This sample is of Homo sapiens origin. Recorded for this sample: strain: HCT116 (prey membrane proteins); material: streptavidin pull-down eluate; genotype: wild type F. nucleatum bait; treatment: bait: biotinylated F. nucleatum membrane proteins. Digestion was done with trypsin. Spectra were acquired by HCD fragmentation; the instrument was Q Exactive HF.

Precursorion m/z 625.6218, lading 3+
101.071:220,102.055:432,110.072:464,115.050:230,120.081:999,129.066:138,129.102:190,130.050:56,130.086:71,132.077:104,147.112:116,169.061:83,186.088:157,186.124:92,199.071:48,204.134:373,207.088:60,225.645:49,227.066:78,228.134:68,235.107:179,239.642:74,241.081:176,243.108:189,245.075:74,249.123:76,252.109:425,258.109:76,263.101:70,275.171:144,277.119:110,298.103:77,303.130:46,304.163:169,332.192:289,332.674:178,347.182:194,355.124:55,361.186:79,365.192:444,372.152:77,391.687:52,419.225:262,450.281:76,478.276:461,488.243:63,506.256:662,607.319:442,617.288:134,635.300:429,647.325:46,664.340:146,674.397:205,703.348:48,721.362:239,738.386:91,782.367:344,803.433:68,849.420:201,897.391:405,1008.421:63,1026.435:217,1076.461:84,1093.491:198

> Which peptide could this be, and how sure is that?
HNLLEGGQEDFESSGAGK, 99%

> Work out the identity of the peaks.
- immonium F, 120.081
- y6, 506.256
- immonium H, 110.072
- b4, 478.276
- b3, 365.192
- b5, 607.319
- immonium E, 102.055
- y7, 635.300
- b2, 252.109
- y9, 897.391
- y2, 204.134
- y8, 782.367
- y4, 332.192
- y5, 419.225
- b7, 721.362
- internal GG, 115.050
- immonium Q, 101.071
- y10, 1026.435
- b8, 849.420
- b10, 1093.491
- b3-H2O, 347.182
- y1-H2O, 129.102
- internal GGQ, 243.108
- internal DF-CO, 235.107
- b6++, 332.674
- b5++, 304.163
- internal GQ, 186.088
- b6, 664.340
- y3, 275.171
- internal GA, 129.066
- y7-H2O, 617.288
- y1, 147.112
- internal FE, 277.119
- y2-H2O, 186.124
- b10-NH3, 1076.461
- b7++, 361.186
- internal ED-H2O, 227.066
- internal EGGQ, 372.152
- a4, 450.281
- internal FE-CO, 249.123
- internal QE, 258.109
- b4++, 239.642
- internal ED, 245.075
- y1-NH3, 130.086
- internal DF, 263.101
- internal NL, 228.134
- y6-H2O, 488.243
- y10-H2O, 1008.421
- y8++, 391.687
- b7-H2O, 703.348
- internal SSGA, 303.130

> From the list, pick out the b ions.
b2, b3, b4, b5, b6, b7, b8 and b10.

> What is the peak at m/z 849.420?
At m/z 849.420: b8, corresponding to the first 8 residues (HNLLEGGQ), charge 1+.

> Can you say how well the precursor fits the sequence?
From the calculated m/z, 625.6220, an error of -0.4 ppm follows.